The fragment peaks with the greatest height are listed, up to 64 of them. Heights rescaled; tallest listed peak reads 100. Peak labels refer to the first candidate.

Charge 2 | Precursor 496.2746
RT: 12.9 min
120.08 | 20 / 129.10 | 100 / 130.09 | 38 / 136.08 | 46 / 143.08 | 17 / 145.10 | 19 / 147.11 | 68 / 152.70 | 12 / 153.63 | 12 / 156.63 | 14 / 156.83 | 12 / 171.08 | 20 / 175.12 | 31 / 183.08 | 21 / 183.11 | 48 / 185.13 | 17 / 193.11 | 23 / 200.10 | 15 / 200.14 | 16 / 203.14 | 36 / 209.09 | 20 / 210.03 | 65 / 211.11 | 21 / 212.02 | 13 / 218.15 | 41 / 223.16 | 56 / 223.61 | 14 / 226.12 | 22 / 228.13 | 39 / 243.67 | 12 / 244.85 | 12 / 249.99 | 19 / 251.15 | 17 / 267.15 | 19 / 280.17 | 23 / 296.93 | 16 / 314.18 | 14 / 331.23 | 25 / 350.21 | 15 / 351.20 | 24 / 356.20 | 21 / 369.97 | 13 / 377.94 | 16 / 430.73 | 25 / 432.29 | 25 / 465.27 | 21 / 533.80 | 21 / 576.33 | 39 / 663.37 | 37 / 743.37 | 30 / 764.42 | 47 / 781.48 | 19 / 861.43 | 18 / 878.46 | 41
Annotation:
m/z 147.11: y1 +K
m/z 218.15: y2 +A
m/z 331.23: y3 +I
m/z 432.29: y4 +T
m/z 576.33: y6 +GS
m/z 663.37: y7 +S
m/z 764.42: y8 +T
m/z 878.46: y9 +N
m/z 228.13: b2 +IN
m/z 129.10: y1-H2O
m/z 130.09: y1-NH3
m/z 251.15: y5-H2O++
m/z 861.43: y9-NH3
m/z 430.73: y9-H2O++
m/z 211.11: b2-NH3
m/z 200.14: a2
Best hit: INTSGSTIAK
Confidence in the match: 99%
Theoretical neutral mass: 990.5346 Da | Mass error: +0.1 ppm | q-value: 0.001

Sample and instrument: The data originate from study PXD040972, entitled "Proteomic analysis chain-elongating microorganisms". Sample details: organism: Clostridium kluyveri-dominated enrichment culture; material: cell pellet; medium: mineral medium. Proteins were cut into peptides with trypsin. Mass spectrometer Q Exactive, fragmentation HCD.